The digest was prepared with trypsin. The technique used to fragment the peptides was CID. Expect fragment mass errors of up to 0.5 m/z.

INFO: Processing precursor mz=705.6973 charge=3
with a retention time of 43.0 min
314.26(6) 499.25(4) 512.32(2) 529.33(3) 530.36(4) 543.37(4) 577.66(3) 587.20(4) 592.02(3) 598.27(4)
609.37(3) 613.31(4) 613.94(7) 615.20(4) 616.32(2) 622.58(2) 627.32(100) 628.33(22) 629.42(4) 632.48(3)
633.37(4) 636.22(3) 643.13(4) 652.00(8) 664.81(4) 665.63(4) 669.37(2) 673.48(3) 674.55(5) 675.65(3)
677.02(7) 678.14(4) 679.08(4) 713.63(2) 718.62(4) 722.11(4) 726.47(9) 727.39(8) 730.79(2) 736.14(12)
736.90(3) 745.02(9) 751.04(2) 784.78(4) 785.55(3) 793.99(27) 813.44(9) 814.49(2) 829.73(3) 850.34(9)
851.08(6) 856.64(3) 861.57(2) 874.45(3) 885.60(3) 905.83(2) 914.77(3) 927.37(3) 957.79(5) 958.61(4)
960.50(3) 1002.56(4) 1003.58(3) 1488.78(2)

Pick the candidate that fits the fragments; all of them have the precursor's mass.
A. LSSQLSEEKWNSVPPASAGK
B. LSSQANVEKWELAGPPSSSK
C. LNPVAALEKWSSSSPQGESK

A
b and y ion matches: 17 for A, 6 for B and 4 for C.

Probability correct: 99%
Interpreted peaks:
529.33	b5
530.36	y6
598.27	b6-H2O
609.37	y7-H2O
627.32	y7
628.33	y7 M+1
652.00	b11++
726.47	y8
736.14	b13-H2O++
745.02	b13++
793.99	y15++
813.44	y9
814.49	y9 M+1
850.34	y16++
874.45	b8
927.37	y10
1002.56	b9
1003.58	b9 M+1
1488.78	b13